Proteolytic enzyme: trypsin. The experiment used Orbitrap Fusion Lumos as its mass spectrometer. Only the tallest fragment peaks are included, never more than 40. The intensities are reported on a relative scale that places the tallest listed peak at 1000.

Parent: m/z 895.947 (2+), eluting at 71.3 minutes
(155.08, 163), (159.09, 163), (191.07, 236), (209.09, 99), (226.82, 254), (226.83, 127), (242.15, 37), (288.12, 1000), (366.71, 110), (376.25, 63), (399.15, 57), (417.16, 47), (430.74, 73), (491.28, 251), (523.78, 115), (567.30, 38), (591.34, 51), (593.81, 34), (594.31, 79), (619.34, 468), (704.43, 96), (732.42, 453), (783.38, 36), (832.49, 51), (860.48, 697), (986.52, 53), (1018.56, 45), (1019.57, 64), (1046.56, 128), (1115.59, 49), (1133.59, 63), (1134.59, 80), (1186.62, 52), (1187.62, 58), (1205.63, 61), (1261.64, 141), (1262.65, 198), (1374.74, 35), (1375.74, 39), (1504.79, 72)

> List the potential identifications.
[TMTpro]-ADQIQWSAGIEPGD
Match confidence: 99%
Other candidates: nothing close

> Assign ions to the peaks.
[(155.08, "internal PG"), (159.09, "imm W"), (191.07, "y2"), (242.15, "internal QI"), (288.12, "y3"), (376.25, "b1"), (399.15, "y4-H2O"), (417.16, "y4"), (491.28, "b2"), (591.34, "a3"), (619.34, "b3"), (704.43, "a4"), (732.42, "b4"), (832.49, "a5"), (860.48, "b5"), (1018.56, "a6"), (1046.56, "b6"), (1115.59, "b7-H2O"), (1133.59, "b7"), (1186.62, "b8-H2O"), (1187.62, "b8-H2O 13C"), (1261.64, "b9"), (1262.65, "b9 13C"), (1374.74, "b10"), (1375.74, "b10 13C")]

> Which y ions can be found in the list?
y2, y3 and y4.